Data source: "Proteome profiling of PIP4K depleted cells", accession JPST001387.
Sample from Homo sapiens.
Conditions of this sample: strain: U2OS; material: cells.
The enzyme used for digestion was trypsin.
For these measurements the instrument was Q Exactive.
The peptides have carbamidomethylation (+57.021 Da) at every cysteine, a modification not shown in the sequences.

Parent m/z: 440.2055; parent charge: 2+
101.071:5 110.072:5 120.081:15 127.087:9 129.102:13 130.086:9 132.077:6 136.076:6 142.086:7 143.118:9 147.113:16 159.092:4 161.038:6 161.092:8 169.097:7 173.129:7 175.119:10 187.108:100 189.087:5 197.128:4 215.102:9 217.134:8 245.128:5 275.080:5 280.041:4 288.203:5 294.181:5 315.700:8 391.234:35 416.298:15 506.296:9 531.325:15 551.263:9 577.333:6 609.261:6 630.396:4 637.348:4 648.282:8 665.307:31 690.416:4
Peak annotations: Imm-F (120.08), y1-H2O (129.10), y1-NH3 (130.09), y1 (147.11), a2 (187.11), b2 (215.10), internal PF-CO (217.13), internal PF (245.13), internal NC (275.08), y2 (294.18), y3 (391.23), y4 (551.26), y5-NH3 (648.28), y5 (665.31)
Candidates, best first: {"DVNCPFK": 0.99}
Chemical formula: C38H58N10O12S | Monoisotopic mass: 878.3956 Da | Intensity explained: 60% | Backbone bonds with an ion: 5 of 6 | Protein match: RNA transcription, translation and transport factor protein (RTRAF, Q9Y224) | Species: Homo sapiens | Measured neutral mass: 878.396 Da